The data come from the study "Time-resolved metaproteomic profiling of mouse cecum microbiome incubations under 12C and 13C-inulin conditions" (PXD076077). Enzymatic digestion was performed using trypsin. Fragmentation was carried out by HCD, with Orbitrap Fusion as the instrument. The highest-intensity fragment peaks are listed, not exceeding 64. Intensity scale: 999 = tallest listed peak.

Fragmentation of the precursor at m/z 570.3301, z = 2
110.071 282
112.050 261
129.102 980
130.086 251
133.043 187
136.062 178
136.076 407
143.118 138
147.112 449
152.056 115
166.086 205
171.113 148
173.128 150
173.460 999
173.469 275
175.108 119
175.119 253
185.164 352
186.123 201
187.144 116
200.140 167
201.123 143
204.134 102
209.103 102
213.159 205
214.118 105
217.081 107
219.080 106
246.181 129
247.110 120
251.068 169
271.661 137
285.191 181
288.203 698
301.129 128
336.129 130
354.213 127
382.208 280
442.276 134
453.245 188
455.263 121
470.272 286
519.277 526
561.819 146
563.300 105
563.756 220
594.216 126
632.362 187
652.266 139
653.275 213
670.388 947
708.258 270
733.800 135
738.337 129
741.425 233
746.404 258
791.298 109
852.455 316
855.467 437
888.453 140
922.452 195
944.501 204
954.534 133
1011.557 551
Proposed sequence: KGVNAPGVEIR
Probability: 0.99
Next best: nothing close
Calculated monoisotopic mass: 1138.6459 Da | Bonds covered: 7 of 10 | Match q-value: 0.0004 | Stretches of unproven order: P6-E9
Peaks accounted for: 175.12 y1; 288.20 y2; 670.39 y6; 741.43 y7; 855.47 y8; 954.53 y9; 1011.56 y10; 186.12 b2; 285.19 b3; 470.27 b5; 852.46 b9; 382.21 b4-NH3; 453.25 b5-NH3; 442.28 a5; 561.82 precursor-NH3 2+